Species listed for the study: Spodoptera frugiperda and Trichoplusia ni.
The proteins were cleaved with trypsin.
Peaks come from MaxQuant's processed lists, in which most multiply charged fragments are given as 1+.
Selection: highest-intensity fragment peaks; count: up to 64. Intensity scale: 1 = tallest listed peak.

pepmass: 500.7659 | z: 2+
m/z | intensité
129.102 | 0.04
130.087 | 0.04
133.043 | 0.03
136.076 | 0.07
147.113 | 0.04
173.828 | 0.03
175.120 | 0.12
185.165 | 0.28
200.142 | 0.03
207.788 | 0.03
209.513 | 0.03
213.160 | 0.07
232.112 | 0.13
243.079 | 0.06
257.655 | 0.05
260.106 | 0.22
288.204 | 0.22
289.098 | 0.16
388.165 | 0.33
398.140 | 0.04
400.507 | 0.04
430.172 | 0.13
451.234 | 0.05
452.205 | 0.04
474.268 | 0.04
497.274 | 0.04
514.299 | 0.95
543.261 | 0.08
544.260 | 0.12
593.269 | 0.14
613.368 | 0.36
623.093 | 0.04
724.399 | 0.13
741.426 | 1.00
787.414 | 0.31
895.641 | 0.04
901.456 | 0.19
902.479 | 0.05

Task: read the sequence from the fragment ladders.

The precursor at m/z 500.7659 with charge 2+ has a neutral mass of 999.517 Da.

With water plus a proton (19.018) as the starting point, the y ladder from the C-terminus reads:
y1 175.120: +156.102 = R
y2 288.204: +113.084 = L/I
y4 514.299: +226.095 = a gap that could be E + P
y5 613.368: +99.069 = V
y6 741.426: +128.058 = Q
y7 901.456: +160.030 = C(+57.02)
The whole peptide (MH+) lies 99.07 above the last y ion, matching V

b ions read from the N-terminal end; the starting point is a proton (1.007):
b2 260.106: +259.099 = a gap that could be C(+57.02) + V, or M + Q
b3 388.165: +128.059 = Q

Combined: VC[+57.0215]QV{226.095}LR. These steps give only the mass of each gap. L stands for leucine or isoleucine, which have the same mass.

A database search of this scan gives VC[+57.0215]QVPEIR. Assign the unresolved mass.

226.095 = PE (calculated 226.095)
Its calculated mass is 999.517 Da, and the precursor gives 999.517.

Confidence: high
Identified fragments: imm(C(cam)) at 133.043, y1 at 175.120, a2 at 232.112, y4++ at 257.655, b2 at 260.106, y2 at 288.204, internal C[+57.0215]Q at 289.098, b3 at 388.165, y7++ at 451.234, y4-NH3 at 497.274, y4 at 514.299, y5 at 613.368, y6-NH3 at 724.399, y6 at 741.426, y7 at 901.456